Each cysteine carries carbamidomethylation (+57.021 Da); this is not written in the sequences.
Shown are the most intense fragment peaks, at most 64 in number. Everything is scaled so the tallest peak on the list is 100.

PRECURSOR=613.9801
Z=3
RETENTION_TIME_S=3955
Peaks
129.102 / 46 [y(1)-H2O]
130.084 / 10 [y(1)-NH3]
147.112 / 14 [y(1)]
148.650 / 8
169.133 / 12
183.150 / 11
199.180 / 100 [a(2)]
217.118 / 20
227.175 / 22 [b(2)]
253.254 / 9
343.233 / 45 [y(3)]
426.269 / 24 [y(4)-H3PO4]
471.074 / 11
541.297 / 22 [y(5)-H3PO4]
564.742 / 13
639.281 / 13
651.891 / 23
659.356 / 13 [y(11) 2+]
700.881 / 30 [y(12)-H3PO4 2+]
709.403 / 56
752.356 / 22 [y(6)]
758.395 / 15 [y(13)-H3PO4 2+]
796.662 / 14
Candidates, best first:
1. LLDT(ph)PIKNLLDT(ph)PVK (prob. 99%)
Mods: phosphorylation on T4 and phosphorylation on T12 | Monoisotopic mass: 1838.9196 Da | Mass error: -0.6 ppm | Bond coverage: 5 of 14 | From protein: Methylcytosine dioxygenase TET2 (TET2, Q6N021) | Species: Homo sapiens | Measured neutral mass: 1838.918 Da | Order not shown by the fragments: D3-T4, P5-L9, L10-T12, P13-V14

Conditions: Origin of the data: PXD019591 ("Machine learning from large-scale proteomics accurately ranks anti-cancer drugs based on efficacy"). The sample is from Homo sapiens. Recorded for this sample: material: cancer cell line. The enzyme used for digestion was trypsin. The instrument used was Q Exactive Plus.